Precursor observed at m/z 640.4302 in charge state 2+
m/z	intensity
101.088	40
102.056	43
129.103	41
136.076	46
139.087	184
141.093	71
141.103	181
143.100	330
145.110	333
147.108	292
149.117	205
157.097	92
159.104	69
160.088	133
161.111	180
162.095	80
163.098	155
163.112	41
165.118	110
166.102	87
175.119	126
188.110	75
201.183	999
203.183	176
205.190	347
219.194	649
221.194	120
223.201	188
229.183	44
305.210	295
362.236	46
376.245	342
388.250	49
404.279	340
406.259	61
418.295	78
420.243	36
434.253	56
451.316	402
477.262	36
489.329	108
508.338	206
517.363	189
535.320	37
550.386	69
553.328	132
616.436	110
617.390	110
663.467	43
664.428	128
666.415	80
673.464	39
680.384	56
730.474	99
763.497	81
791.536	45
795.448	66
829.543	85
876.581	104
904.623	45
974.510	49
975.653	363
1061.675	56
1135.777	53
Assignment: (itraq8)-VLVGVGK(itraq8) (confidence 0.99)
PTMs: an iTRAQ 8-plex tag on the N-terminus and an iTRAQ 8-plex tag on K7 | Theoretical neutral mass: 1278.8485 Da | Intensity explained: 20% | Source protein: Splicing factor 3b, subunit 3 (A0A3Q1H4T9) | Location: 959-965 | Taxon: Acanthochromis polyacanthus | Residues the ladder does not order: G4-V5
Annotation:
305.210  cleaved tag
404.279  b1
451.316  y1
508.338  y2
517.363  b2
616.436  b3
664.428  y4
763.497  y5
829.543  b6
876.581  y6

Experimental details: Sample source (organism): Acanthochromis polyacanthus. Peptides were produced with trypsin as the protease. Recorded on Q Exactive HF.